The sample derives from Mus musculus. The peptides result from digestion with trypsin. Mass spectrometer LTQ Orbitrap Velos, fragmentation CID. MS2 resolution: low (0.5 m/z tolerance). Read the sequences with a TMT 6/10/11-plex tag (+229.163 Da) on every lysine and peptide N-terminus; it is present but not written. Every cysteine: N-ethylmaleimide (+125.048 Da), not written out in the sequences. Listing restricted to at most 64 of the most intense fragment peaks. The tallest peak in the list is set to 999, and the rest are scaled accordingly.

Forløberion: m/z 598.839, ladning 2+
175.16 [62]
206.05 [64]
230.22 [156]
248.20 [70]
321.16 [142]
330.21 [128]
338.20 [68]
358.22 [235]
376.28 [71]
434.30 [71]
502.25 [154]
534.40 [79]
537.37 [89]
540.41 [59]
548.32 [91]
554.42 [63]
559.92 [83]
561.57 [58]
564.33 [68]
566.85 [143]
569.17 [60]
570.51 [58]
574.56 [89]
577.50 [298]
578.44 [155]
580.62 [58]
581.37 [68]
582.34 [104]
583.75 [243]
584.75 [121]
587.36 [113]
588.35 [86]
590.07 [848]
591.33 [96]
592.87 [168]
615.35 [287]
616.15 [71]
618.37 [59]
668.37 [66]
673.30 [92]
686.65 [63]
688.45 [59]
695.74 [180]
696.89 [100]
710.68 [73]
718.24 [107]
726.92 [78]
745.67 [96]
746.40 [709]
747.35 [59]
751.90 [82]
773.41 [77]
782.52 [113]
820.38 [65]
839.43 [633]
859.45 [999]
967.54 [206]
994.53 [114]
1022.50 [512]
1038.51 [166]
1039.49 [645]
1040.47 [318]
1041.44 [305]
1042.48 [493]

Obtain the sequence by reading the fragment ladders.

Precursor m/z 598.839, charge 2+, neutral mass 1195.663 Da.

The y ladder begins at 19.018 (water plus a proton) and is read from the C-terminus:
y1 175.16: +156.14 = R
y2 338.20: +163.04 = Y
y4 582.34: +244.14 = a mass that would fit D + E, or F + P, or L/I + M, or M(+15.99) + P
y6 782.52: +200.18 = a mass that would fit A + E, or L/I + S, or T + V
y7 839.43: +56.91 = G
MH+ minus the last y ion: 357.24 = Q with the terminal +229.16

b series (read from the N-terminus; start 1.007, a proton):
b1 358.22: +357.21 = Q with the terminal +229.16
b3 502.25: +144.03 = a mass that would fit G + S
b4 615.35: +113.10 = L/I
b5 746.40: +131.05 = M
b6 859.45: +113.05 = L/I
b7 1022.50: +163.05 = Y
From the last b ion to the whole peptide (MH+ - H2O): 156.16 = R

Given the precursor mass, the b ion at 502.25 and the y ion at 782.52 break bonds that are 87.09 apart: S

The matching sequence is QGSLMLYR, which has a calculated mass of 1195.659 Da. Telling L from I takes more than these masses.

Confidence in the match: secure, 99%
Peak labels: y1 at 175.16, y2 at 338.20, y4 at 582.34, y6 at 782.52, y7 at 839.43, b1 at 358.22, b3 at 502.25, b4 at 615.35, b5 at 746.40, b6 at 859.45, b7 at 1022.50, y2-NH3 at 321.16, y3-NH3 at 434.30, y4-H2O at 564.33, a1 at 330.21, a4 at 587.36, a7 at 994.53, p-H2O 2+ at 590.07, b5 13C at 747.35